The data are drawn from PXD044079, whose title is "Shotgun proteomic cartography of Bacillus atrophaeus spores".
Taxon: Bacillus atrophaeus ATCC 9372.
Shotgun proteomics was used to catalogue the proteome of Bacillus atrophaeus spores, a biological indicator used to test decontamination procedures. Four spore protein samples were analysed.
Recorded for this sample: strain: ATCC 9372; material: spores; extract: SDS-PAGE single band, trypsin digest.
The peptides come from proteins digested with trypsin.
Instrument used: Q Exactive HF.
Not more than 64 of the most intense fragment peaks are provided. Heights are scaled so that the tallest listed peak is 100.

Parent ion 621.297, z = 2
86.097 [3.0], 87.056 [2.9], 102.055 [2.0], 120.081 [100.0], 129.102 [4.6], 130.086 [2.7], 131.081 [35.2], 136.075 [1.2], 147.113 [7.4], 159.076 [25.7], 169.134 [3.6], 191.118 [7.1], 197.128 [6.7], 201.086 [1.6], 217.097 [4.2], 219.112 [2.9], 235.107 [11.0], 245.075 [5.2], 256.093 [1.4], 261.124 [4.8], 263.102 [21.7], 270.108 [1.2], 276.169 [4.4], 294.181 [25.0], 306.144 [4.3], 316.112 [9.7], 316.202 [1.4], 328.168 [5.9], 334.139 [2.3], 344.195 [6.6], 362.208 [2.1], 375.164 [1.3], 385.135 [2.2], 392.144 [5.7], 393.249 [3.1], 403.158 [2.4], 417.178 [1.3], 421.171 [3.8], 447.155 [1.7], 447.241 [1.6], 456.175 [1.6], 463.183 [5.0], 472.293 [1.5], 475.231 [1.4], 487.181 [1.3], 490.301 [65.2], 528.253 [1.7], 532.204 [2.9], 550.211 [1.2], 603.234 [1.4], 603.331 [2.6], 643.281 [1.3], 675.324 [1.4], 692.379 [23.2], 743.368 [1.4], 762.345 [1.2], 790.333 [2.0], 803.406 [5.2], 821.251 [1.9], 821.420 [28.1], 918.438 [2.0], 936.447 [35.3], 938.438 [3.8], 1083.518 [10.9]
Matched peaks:
- imm(E), 102.055
- imm(F), 120.081
- y1-18, 129.102
- y1-17, 130.086
- a2, 131.081
- y1, 147.113
- b2, 159.076
- internal-PV-28, 169.134
- internal-AF-28, 191.118
- internal-PV, 197.128
- internal-EA, 201.086
- internal-AF, 219.112
- internal-FD-28, 235.107
- internal-DE, 245.075
- internal-FD, 263.102
- y2-18, 276.169
- y2, 294.181
- b3, 306.144
- internal-DEA, 316.112
- internal-MPV, 328.168
- internal-AFD, 334.139
- internal-PVF, 344.195
- internal-FDE, 392.144
- y3, 393.249
- b4-18, 403.158
- b4, 421.171
- internal-DEAM, 447.155
- internal-AFDE, 463.183
- y4-18, 472.293
- y4, 490.301
- b5-18, 532.204
- b5, 550.211
- b6-18, 603.234
- y6, 692.379
- y7-18, 803.406
- y7, 821.420
- y8-18, 918.438
- y8, 936.447
- y9, 1083.518
Best candidate: SAFDEAMPVFK (0.99)
Chemical formula: C57H84N12O17S
Share of listed intensity explained: 91%
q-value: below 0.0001
Source protein: 3-hydroxyisobutyrate dehydrogenase (BATR1942_02815, A0ABM5LUM6)
Species: Bacillus atrophaeus
Order not fixed by the main ion series: S1-A2, A6-M7